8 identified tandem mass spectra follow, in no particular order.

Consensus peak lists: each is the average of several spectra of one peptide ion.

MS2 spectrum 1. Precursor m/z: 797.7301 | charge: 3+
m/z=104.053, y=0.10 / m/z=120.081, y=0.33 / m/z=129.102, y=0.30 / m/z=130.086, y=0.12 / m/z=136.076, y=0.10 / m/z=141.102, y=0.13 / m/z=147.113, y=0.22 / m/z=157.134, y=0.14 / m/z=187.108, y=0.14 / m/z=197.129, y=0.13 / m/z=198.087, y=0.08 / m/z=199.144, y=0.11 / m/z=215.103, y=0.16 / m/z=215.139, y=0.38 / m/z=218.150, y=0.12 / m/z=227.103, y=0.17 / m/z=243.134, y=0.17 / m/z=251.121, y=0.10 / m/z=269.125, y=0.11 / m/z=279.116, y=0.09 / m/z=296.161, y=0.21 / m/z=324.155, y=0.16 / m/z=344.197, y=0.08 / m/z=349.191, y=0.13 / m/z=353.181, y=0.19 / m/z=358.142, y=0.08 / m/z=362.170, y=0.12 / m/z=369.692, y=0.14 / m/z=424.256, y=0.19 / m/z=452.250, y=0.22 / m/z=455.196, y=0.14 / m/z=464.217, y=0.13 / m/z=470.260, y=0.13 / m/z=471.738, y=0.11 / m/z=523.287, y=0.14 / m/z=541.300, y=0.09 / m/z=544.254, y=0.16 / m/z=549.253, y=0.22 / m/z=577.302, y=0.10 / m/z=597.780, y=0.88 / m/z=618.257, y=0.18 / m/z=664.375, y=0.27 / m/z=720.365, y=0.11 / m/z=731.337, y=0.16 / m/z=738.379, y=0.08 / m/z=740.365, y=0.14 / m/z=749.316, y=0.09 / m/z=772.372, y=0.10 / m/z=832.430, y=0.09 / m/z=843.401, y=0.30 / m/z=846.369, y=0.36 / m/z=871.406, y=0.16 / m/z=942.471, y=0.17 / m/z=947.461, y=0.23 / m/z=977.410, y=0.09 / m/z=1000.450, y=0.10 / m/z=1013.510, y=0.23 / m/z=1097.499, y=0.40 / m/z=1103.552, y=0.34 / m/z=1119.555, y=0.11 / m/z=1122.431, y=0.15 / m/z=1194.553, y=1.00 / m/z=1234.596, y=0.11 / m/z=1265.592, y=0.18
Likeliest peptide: ELAGVAGC[Propionamide]AVAIAPPEMYIDMAK
Reliability: 99%
Other possibilities: none
Chemical formula: C105H171N25O32S3; Calculated mass: 2390.1684 Da; Intensity explained: 65%; Protein match: Triosephosphate isomerase (tpiA, P0A858); Order not shown by the fragments: E1-L2, A3-V5, G7-C8
What each peak is: 104.05 -> M immonium; 129.10 -> y1-H2O; 130.09 -> y1-NH3; 136.08 -> Y immonium; 147.11 -> y1; 215.14 -> a2; 218.15 -> y2; 227.10 -> internal PE; 243.13 -> b2; 296.16 -> b3-H2O; 324.16 -> internal PPE; 349.19 -> y3; 353.18 -> b4-H2O; 358.14 -> internal PEM; 362.17 -> y6-NH3 2+; 452.25 -> b5-H2O; 455.20 -> internal PPEM; 464.22 -> y4; 470.26 -> b5; 523.29 -> b6-H2O; 541.30 -> b6; 549.25 -> y9 2+; 577.30 -> y5; 597.78 -> y10 2+; 618.26 -> internal PPEMY; 731.34 -> internal PPEMYI; 740.37 -> y6; 749.32 -> internal PEMYID; 772.37 -> b8; 843.40 -> b9; 871.41 -> y7; 942.47 -> b10; 1000.45 -> y8; 1013.51 -> b11; 1097.50 -> y9; 1194.55 -> y10; 1265.59 -> y11

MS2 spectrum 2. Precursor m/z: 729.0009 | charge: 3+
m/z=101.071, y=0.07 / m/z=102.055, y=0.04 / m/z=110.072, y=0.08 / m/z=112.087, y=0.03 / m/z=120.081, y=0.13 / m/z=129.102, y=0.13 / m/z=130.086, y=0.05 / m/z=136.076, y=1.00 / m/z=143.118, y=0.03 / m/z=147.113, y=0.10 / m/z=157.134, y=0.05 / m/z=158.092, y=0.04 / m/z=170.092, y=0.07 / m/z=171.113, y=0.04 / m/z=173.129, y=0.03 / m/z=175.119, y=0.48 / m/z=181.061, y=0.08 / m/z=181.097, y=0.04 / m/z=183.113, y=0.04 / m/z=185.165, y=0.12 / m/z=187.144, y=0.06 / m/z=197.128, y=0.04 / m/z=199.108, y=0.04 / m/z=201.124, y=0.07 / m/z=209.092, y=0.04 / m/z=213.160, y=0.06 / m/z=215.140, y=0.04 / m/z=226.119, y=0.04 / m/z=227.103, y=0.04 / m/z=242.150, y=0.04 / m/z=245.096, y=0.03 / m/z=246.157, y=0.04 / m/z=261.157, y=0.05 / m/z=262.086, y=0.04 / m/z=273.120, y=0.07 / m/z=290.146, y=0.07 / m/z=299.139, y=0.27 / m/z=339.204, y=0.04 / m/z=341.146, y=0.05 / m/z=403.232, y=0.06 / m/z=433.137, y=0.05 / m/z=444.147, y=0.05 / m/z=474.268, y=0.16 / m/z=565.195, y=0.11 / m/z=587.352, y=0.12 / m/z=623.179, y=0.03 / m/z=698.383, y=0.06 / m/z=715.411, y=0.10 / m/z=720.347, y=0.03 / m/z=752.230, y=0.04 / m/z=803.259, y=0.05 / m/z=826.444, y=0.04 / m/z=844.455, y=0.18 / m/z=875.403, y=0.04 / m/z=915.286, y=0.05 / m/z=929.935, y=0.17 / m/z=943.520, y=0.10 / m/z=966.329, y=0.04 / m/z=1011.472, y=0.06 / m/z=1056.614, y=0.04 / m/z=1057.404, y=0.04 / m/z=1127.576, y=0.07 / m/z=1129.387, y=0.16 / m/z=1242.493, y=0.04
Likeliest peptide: YYGGC[Carbamidomethyl]EYVDIVEQLAIDR with a sodium ion in place of a proton (+21.982 Da); the site is not settled
Reliability: 99%
Other possibilities: none
Protein match: Serine hydroxymethyltransferase (glyA, P0A825)
What each peak is: 101.07 -> Q immonium; 102.06 -> E immonium; 112.09 -> R-NH3 immonium; 136.08 -> Y immonium; 158.09 -> y1-NH3; 175.12 -> y1; 185.17 -> internal IV-CO; 213.16 -> internal IV; 242.15 -> internal QL; 273.12 -> y2-NH3; 290.15 -> y2; 299.14 -> a2; 403.23 -> y3; 474.27 -> y4; 587.35 -> y5; 698.38 -> y6-NH3; 715.41 -> y6; 752.23 -> b6; 826.44 -> y7-H2O; 844.46 -> y7; 915.29 -> b7; 929.94 -> y16 2+; 943.52 -> y8; 1011.47 -> y17 2+; 1056.61 -> y9; 1129.39 -> b9; 1242.49 -> b10

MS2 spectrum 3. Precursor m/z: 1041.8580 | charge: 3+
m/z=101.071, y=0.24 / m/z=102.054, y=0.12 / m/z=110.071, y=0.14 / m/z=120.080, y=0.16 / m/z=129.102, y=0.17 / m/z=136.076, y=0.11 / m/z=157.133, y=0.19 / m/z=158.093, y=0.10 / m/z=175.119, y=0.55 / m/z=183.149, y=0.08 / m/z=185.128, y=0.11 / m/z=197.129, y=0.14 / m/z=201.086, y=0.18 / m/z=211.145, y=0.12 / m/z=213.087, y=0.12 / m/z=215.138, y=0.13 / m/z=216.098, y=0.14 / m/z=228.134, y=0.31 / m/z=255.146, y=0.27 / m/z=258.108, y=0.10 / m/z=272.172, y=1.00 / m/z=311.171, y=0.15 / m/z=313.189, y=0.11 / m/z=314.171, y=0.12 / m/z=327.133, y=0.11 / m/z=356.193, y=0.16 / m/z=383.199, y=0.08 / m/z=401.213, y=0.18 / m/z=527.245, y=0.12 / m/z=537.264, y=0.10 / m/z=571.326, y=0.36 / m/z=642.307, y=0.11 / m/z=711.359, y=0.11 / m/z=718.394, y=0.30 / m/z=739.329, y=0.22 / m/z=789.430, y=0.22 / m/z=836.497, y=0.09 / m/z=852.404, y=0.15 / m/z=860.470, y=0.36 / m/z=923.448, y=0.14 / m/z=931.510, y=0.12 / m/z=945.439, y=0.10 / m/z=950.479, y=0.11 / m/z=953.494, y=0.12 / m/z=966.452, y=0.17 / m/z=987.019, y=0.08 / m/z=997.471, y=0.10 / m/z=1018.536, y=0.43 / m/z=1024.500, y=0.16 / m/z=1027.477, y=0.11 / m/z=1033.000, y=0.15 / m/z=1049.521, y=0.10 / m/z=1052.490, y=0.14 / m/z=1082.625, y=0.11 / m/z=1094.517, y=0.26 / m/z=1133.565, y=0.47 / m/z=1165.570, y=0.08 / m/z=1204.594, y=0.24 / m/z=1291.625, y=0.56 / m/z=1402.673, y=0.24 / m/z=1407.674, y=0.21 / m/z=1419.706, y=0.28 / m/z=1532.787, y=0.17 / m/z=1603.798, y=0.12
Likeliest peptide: [Carbamidomethyl]-AINPDPTAEQLAEIAIQSADSAAAFGIEPR
Reliability: 85%
Other possibilities: AINPDPTAE[Carbamidomethyl]QLAEIAIQSADSAAAFGIEPR, 5%; AINPD[Carbamidomethyl]PTAEQLAEIAIQSADSAAAFGIEPR, 5%
Chemical formula: C135H215N37O48; Calculated mass: 3122.5520 Da; Intensity explained: 75%; Protein match: Phosphate acetyltransferase (pta, P0A9M8); Order not shown by the fragments: A1-N3, P4-E9, L11-A12, G26-I27
What each peak is under the best match: 101.07 -> a1; 102.05 -> E immonium; 120.08 -> F immonium; 157.13 -> internal LA-CO; 158.09 -> y1-NH3; 175.12 -> y1; 185.13 -> internal LA; 201.09 -> internal AE; 213.09 -> internal PD; 216.10 -> internal QS; 228.13 -> internal IN; 255.15 -> y2-NH3; 258.11 -> internal EQ; 272.17 -> y2; 313.19 -> internal QLA; 314.17 -> internal LAE; 327.13 -> internal NPD; 356.19 -> b3; 383.20 -> y3-H2O; 401.21 -> y3; 527.25 -> internal PTAEQ; 571.33 -> y5; 718.39 -> y6; 789.43 -> y7; 860.47 -> y8; 923.45 -> y18 2+; 931.51 -> y9; 950.48 -> y19-NH3 2+; 966.45 -> b9; 1018.54 -> y10; 1094.52 -> b10; 1133.57 -> y11; 1204.59 -> y12; 1291.63 -> y13; 1402.67 -> y14-NH3; 1407.67 -> b13; 1419.71 -> y14; 1532.79 -> y15; 1603.80 -> y16

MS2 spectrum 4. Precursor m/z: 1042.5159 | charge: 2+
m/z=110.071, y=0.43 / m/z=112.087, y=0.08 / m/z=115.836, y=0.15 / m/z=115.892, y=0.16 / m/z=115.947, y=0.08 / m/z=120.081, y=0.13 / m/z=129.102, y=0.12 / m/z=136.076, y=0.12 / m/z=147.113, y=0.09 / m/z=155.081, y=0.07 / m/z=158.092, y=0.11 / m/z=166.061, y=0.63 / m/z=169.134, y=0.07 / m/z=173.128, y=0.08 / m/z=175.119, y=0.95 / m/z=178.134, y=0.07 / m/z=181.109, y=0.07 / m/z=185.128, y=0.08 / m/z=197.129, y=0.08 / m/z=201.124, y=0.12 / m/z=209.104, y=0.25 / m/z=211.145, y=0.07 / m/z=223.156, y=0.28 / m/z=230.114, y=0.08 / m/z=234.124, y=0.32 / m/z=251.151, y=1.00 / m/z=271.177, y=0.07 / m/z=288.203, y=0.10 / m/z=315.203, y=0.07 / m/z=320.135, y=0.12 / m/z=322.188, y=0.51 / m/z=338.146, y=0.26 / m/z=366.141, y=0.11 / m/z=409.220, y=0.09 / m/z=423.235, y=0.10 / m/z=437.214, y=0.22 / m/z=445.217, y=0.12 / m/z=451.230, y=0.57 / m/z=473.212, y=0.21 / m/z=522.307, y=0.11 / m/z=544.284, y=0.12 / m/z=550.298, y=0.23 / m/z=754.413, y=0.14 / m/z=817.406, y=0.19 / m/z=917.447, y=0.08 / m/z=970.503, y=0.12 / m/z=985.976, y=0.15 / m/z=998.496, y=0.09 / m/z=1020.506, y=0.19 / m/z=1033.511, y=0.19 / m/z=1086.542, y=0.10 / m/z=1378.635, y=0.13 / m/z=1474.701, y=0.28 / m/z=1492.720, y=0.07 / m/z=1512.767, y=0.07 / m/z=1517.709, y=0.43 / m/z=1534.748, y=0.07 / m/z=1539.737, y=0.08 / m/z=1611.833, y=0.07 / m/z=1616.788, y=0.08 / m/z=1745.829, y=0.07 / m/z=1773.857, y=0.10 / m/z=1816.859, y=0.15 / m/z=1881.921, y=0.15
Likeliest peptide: IHAEVPLSEMFGYATQLR, carrying a sodium ion in place of a proton (+21.982 Da) at an undetermined site
Reliability: 90%
Other possibilities: none
Protein match: Elongation factor G (fusA, P0A6M8)
What each peak is: 110.07 -> H immonium; 112.09 -> R-NH3 immonium; 120.08 -> F immonium; 136.08 -> Y immonium; 158.09 -> y1-NH3; 169.13 -> internal VP-CO; 173.13 -> internal LS-CO; 175.12 -> y1; 181.11 -> internal HA-CO; 197.13 -> internal VP; 201.12 -> internal LS; 209.10 -> internal HA; 211.15 -> internal PL; 223.16 -> a2; 230.11 -> internal TQ; 251.15 -> b2; 271.18 -> y2-NH3; 288.20 -> y2; 320.14 -> internal HAE-H2O; 322.19 -> b3; 338.15 -> internal HAE; 423.24 -> a4; 437.21 -> internal HAEV; 451.23 -> b4; 522.31 -> a5; 550.30 -> b5; 817.41 -> y14 2+; 917.45 -> y16 2+; 970.50 -> a9; 985.98 -> y17 2+; 998.50 -> b9; 1033.51 -> p-H2O 2+; 1086.54 -> y9; 1517.71 -> y13-NH3; 1534.75 -> y13; 1616.79 -> y14-NH3; 1745.83 -> y15-NH3; 1816.86 -> y16-NH3

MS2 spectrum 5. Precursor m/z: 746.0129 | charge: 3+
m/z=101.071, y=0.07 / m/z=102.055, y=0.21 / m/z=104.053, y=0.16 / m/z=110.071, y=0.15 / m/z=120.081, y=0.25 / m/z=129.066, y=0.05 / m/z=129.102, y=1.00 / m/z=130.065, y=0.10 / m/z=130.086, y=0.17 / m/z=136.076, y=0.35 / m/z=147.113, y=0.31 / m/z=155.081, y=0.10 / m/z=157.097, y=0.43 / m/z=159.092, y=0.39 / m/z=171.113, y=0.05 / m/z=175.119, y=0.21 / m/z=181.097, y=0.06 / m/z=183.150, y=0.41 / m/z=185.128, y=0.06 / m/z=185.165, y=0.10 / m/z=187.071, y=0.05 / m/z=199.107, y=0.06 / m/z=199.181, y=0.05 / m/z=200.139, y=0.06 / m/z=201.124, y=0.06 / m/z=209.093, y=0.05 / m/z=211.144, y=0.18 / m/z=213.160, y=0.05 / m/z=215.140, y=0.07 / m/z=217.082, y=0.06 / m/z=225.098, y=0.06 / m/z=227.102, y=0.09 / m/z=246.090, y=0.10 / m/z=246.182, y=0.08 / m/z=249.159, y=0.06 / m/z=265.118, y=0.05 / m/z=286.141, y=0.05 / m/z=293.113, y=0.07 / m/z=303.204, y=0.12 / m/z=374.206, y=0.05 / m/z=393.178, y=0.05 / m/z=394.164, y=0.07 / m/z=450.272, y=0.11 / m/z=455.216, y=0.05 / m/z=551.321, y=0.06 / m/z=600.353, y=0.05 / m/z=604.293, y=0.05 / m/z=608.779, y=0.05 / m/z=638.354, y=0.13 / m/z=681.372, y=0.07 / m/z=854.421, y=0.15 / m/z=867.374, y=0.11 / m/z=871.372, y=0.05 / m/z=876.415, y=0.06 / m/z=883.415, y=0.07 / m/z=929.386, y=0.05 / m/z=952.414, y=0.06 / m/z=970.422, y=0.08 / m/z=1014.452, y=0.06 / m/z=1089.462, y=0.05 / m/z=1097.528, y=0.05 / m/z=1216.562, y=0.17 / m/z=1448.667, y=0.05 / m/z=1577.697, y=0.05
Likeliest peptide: GVEPIYETMPGWSESTFGVK with a sodium ion in place of a proton (+21.982 Da); the site is not settled
Reliability: 99%
Other possibilities: none
Protein match: Adenylosuccinate synthetase (purA, P0A7D4)
What each peak is: 102.06 -> E immonium; 104.05 -> M immonium; 120.08 -> F immonium; 129.10 -> a2; 130.09 -> y1-NH3; 136.08 -> Y immonium; 147.11 -> y1; 155.08 -> internal PG; 157.10 -> b2; 159.09 -> W immonium; 183.15 -> internal PI-CO; 199.11 -> internal EP-CO; 209.09 -> internal EP-H2O; 211.14 -> internal PI; 227.10 -> internal EP; 246.18 -> y2; 265.12 -> internal YE-CO; 286.14 -> b3; 293.11 -> internal YE; 303.20 -> y3; 374.21 -> internal PIY; 393.18 -> internal STFG; 394.16 -> internal YET; 450.27 -> y4; 551.32 -> y5; 604.29 -> internal PIYET; 638.35 -> y6; 876.42 -> y8; 1216.56 -> y11; 1448.67 -> y13; 1577.70 -> y14

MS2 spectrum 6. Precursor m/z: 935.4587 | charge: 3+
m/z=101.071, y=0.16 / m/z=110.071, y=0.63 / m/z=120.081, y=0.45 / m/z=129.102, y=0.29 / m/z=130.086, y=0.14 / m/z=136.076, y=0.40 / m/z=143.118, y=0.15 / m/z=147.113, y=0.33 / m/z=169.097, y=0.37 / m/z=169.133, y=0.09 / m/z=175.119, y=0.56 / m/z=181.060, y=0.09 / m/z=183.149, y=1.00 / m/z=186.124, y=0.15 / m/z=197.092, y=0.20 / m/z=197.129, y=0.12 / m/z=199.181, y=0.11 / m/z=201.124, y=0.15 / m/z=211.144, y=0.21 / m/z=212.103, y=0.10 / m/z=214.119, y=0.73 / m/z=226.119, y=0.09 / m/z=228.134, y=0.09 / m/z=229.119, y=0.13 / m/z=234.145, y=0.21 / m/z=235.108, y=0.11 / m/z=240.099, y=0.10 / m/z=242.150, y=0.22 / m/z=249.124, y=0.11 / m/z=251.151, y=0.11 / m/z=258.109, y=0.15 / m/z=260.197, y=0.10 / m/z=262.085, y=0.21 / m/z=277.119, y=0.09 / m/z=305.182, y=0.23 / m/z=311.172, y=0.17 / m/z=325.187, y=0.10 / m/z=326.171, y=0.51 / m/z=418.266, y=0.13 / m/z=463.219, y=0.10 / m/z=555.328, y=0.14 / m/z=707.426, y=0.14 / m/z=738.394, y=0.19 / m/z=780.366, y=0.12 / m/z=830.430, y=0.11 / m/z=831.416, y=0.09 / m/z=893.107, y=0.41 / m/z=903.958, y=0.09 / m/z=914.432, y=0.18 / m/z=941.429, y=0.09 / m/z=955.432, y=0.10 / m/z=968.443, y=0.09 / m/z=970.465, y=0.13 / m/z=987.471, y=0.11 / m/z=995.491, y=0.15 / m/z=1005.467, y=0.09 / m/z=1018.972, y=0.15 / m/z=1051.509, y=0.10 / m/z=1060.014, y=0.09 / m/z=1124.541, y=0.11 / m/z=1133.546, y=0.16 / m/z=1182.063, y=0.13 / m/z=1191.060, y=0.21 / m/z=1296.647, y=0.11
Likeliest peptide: VNPIDFENSEGNLGLSNAVLQHLASK plus a potassium ion in place of a proton (+37.956 Da), site not determined
Reliability: 90%
Other possibilities: none
Protein match: Adenylosuccinate lyase (purB, P0AB89)
What each peak is: 101.07 -> Q immonium; 110.07 -> H immonium; 120.08 -> F immonium; 129.10 -> y1-H2O; 130.09 -> y1-NH3; 147.11 -> y1; 186.12 -> a2; 197.09 -> b2-NH3; 201.12 -> y4-NH3 2+; 214.12 -> b2; 234.15 -> y2; 305.18 -> y3; 311.17 -> b3; 325.19 -> internal NPI; 326.17 -> internal PID; 418.27 -> y4; 555.33 -> y5; 995.49 -> y19 2+; 1051.51 -> y20-NH3 2+; 1060.01 -> y20 2+; 1124.54 -> y21-H2O 2+; 1133.55 -> y21 2+; 1182.06 -> y22-H2O 2+; 1191.06 -> y22 2+

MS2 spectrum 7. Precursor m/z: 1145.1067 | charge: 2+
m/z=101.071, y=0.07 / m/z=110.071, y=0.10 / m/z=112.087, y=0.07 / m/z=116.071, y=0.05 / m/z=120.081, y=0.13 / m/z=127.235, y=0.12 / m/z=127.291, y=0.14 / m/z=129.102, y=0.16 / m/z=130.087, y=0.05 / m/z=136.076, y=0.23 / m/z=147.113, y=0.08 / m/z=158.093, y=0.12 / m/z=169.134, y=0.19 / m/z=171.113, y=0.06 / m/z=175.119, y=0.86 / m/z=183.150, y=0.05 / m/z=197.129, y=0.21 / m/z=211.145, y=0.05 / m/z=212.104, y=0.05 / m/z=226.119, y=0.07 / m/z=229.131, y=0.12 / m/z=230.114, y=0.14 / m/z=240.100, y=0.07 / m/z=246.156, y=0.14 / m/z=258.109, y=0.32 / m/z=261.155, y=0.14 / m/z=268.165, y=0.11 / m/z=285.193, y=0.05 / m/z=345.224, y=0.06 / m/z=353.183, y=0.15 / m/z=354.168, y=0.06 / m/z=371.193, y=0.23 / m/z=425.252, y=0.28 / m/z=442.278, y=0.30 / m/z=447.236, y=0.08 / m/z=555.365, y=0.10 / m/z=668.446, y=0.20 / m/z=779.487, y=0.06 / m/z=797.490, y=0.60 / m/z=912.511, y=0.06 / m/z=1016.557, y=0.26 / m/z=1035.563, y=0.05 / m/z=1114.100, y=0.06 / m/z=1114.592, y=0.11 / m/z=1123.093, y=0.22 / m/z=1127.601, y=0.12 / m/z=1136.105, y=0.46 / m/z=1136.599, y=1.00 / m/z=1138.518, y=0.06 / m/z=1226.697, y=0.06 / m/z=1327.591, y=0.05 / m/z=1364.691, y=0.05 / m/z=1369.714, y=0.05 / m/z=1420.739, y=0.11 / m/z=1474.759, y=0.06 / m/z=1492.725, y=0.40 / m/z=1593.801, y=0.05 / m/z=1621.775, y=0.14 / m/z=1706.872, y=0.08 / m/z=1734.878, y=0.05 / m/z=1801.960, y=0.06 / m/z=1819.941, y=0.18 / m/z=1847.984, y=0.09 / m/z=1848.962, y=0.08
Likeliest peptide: QELLTTLQNLSNDELLPVAR plus a sodium ion in place of a proton (+21.982 Da), site not determined
Reliability: 90%
Other possibilities: none
Protein match: Phosphoenolpyruvate carboxylase (ppc, P00864)
What each peak is: 101.07 -> a1; 112.09 -> R-NH3 immonium; 158.09 -> y1-NH3; 169.13 -> internal PV-CO; 171.11 -> internal VA; 175.12 -> y1; 183.15 -> internal LP-CO; 197.13 -> internal PV; 211.15 -> internal LP; 229.13 -> y2-NH3; 246.16 -> y2; 268.17 -> internal PVA; 345.22 -> y3; 425.25 -> y4-NH3; 442.28 -> y4; 555.37 -> y5; 668.45 -> y6; 779.49 -> y7-H2O; 797.49 -> y7; 912.51 -> y8; 1136.11 -> p-H2O 2+; 1136.60 -> p-NH3 2+; 1492.73 -> b13; 1621.78 -> b14; 1706.87 -> a15; 1734.88 -> b15

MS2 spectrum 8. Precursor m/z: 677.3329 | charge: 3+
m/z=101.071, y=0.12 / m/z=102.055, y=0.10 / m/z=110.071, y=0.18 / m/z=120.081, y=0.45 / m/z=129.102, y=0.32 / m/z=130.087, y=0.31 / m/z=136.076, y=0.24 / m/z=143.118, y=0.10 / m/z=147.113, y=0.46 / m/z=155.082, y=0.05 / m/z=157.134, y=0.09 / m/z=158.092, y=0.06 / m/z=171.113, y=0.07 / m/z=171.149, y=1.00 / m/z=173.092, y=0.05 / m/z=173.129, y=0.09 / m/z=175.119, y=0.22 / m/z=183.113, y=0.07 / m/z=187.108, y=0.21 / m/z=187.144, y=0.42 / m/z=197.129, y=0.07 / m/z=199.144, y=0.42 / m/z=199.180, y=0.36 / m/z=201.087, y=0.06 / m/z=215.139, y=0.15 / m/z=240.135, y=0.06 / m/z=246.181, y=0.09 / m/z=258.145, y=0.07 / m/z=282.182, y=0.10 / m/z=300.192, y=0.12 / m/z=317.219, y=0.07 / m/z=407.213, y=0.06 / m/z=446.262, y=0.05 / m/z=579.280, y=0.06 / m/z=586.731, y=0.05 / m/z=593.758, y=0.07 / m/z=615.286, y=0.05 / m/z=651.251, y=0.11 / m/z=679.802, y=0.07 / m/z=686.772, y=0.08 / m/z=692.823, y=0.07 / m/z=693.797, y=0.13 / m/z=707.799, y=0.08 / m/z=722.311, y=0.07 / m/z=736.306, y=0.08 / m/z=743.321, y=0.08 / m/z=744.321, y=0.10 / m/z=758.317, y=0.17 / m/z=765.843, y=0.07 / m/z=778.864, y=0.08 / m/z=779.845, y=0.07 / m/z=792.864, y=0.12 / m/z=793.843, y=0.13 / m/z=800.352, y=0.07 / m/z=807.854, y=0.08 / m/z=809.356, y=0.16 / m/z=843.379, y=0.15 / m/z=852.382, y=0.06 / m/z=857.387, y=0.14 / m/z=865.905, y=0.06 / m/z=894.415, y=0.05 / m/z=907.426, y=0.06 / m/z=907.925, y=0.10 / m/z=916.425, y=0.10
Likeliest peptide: VVTLSGFVESQAQAEEAVK with a potassium ion in place of a proton (+37.956 Da); the site is not settled
Reliability: 90%
Other possibilities: none
Protein match: Osmotically-inducible protein Y (osmY, P0AFH8)
What each peak is: 101.07 -> Q immonium; 102.06 -> E immonium; 120.08 -> F immonium; 129.10 -> y1-H2O; 130.09 -> y1-NH3; 143.12 -> internal AV-CO; 147.11 -> y1; 171.11 -> internal AV; 171.15 -> a2; 173.09 -> internal EA-CO; 187.14 -> internal TL-CO; 197.13 -> internal TL-H2O; 199.14 -> b2; 201.09 -> internal EA; 215.14 -> internal TL; 240.14 -> internal LSG-H2O; 246.18 -> y2; 258.15 -> internal LSG; 282.18 -> b3-H2O; 300.19 -> b3; 317.22 -> y3; 446.26 -> y4; 765.84 -> y14 2+; 800.35 -> y15-H2O 2+; 809.36 -> y15 2+; 857.39 -> y16-NH3 2+; 865.91 -> y16 2+; 907.43 -> y17-H2O 2+; 907.93 -> y17-H2O 2+ iso1; 916.43 -> y17 2+

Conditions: Biological source: Escherichia coli. Fragmented by HCD.